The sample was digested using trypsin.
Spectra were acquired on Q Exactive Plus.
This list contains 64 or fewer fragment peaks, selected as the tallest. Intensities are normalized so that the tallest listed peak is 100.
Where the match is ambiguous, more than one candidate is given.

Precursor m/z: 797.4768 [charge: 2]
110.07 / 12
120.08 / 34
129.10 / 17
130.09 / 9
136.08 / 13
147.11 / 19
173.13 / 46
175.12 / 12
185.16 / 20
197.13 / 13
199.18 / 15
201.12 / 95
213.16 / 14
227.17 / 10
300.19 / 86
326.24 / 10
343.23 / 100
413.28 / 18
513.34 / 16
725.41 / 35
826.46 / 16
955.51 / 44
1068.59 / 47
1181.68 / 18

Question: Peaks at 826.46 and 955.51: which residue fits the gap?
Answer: The gap comes to 129.05. The residue that fits is glutamate (E), residue mass 129.04.

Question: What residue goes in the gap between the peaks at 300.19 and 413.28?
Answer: The gap amounts to 113.09; the matching residue is leucine or isoleucine (L/I) at residue mass 113.08.

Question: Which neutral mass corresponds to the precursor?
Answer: The neutral mass is 1592.939 Da, from (m/z − 1.00728) × 2.

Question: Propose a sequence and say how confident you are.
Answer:
* TVVILIETPDGIPVK (prob. 0.99)

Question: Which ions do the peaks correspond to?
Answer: y1-H2O = 129.10, y1-NH3 = 130.09, y1 = 147.11, a2 = 173.13, int(VI-CO) = 185.16, int(PV) = 197.13, int(IL-CO) = 199.18, b2 = 201.12, int(VI) = 213.16, int(IL) = 227.17, b3 = 300.19, int(VIL) = 326.24, y3 = 343.23, b4 = 413.28, y5 = 513.34, y7 = 725.41, y8 = 826.46, y9 = 955.51, y10 = 1068.59, y11 = 1181.68

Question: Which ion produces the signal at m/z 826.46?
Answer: The identity of the m/z 826.46 peak is y8: the last 8 residues (TPDGIPVK), charge 1+.